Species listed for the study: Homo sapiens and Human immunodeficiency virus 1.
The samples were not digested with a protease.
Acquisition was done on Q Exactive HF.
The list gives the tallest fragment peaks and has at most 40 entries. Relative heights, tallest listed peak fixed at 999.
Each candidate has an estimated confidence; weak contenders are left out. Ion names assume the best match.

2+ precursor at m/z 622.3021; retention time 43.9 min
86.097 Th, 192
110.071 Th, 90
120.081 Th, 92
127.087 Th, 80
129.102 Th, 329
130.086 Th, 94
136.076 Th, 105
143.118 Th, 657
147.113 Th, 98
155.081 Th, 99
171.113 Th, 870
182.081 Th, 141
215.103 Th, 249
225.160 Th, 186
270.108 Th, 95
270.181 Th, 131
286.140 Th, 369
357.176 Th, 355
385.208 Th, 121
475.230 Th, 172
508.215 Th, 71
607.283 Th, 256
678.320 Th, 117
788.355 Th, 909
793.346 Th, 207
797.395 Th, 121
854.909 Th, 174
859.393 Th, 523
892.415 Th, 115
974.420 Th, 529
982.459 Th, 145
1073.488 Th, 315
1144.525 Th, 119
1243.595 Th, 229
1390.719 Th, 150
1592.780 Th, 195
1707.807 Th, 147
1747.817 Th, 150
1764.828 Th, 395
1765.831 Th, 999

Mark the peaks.
y(1) +Y	182.08
y(4) +HGV	475.23
y(7) +PSE	788.36
y(8) +A	859.39
y(9) +D	974.42
y(10) +V	1073.49
y(11) +A	1144.53
b(2) +VA	171.11
b(3) +V	270.18
b(4) +D	385.21
a(2)	143.12
parent	1243.60
internal VD	215.10
internal AVD	286.14
internal AVDA	357.18
internal PSEHG	508.22
internal PSEHGV	607.28
imm. H	110.07
imm. Y	136.08

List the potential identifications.
VAVDAPSEHGVY, very high, 99%